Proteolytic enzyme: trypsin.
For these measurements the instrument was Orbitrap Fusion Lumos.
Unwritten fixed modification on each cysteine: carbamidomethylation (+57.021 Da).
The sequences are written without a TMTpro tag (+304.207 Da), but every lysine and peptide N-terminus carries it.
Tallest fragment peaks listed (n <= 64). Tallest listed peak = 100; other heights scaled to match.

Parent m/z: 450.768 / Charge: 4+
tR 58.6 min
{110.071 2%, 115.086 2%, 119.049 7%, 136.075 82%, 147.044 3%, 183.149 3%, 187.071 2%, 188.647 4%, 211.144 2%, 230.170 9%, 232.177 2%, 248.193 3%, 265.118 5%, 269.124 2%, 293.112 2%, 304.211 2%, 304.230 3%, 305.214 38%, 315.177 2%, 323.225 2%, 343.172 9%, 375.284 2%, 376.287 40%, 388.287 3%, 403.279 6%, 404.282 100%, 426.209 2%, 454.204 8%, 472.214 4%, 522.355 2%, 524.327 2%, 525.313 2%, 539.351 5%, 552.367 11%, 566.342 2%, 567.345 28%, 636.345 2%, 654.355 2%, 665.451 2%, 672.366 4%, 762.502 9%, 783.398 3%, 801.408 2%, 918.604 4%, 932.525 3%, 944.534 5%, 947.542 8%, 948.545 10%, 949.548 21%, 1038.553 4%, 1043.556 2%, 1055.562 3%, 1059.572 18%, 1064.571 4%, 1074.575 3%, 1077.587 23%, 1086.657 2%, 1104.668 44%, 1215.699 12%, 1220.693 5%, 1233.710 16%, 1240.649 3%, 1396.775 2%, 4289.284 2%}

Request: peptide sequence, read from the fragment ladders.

A precursor at m/z 450.768 with charge 4+ means a neutral mass of 1799.043 Da.

For the y series, read from the C-terminus and start from water plus a proton (19.018):
y2 552.367: +533.349 = a gap that may be K(+304.21) + T (this step gives no order)
y3 665.451: +113.084 = L/I
y4 762.502: +97.051 = P
y5 918.604: +156.102 = R
y? 1104.668: +186.064 = a gap that may be W, or A + D, or E + G (this step gives no order)
y? 1233.710: +129.042 = E
y? 1396.775: +163.065 = Y
Interval from the last y ion to the full peptide (MH+): 403.28 = V with the terminal +304.21

We read the b series from the N-terminus, starting from a proton (1.007):
b1 404.282: +403.275 = V with the terminal +304.21
b2 567.345: +163.063 = Y
b? 1038.553: +471.208 = a gap of unknown composition

Partial sequence: VYE[186.064]RPL[533.349]. I and L are not distinguished.

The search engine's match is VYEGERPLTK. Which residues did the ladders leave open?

The gap of 186.064 is GE, calculated 186.064.
The gap of 533.349 is TK[+304.2071], calculated 533.350.
Whole peptide: calculated 1799.044 Da, measured 1799.043.

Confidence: high
Fragment ions: 136.075 = Y immonium, 183.149 = PL-CO internal, 187.071 = EG internal, 211.144 = PL internal, 265.118 = YE-CO internal, 293.112 = YE internal, 305.214 = tag ion, 343.172 = GER internal, 376.287 = a1, 404.282 = b1, 472.214 = EGER internal, 524.327 = y6++, 539.351 = a2, 552.367 = y2, 567.345 = b2, 665.451 = y3, 762.502 = y4, 918.604 = y5, 1038.553 = b6, 1086.657 = y7-H2O, 1104.668 = y7, 1215.699 = y8-H2O, 1233.710 = y8, 1396.775 = y9